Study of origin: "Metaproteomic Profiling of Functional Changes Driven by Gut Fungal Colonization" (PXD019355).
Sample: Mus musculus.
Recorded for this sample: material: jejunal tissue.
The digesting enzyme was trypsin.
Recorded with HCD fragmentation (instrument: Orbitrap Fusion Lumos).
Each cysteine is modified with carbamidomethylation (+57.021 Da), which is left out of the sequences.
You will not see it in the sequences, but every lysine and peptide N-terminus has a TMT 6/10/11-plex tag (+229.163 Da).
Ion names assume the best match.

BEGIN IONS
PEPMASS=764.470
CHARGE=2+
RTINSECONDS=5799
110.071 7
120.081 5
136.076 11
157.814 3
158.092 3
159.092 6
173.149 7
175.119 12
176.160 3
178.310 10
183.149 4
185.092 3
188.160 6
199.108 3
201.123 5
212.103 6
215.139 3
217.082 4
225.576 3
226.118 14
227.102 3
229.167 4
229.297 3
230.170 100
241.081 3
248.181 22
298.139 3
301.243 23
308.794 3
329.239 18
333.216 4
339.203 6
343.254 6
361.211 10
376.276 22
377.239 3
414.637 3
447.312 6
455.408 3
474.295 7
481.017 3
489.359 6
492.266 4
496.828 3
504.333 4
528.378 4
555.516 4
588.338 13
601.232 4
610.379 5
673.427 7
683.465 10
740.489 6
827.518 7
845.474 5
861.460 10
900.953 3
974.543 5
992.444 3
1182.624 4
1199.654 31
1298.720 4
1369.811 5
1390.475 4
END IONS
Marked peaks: 376.276 (y1 +K); 489.359 (y2 +L); 683.465 (y4 +PP); 740.489 (y5 +G); 827.518 (y6 +S); 361.211 (b1 +M); 474.295 (b2 +L); 588.338 (b3 +N); 845.474 (b6 +ISG); 333.216 (a1); 230.170 (intact tag)
Candidate: MLNISGPPLK
Confidence: high, 99%
Mods: only the fixed ones
Backbone bonds with an ion: 8 of 9
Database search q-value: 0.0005
Protein's organism: Mus musculus
Observed mass: 1526.925 Da
Peptide ends: one end was not made by the enzyme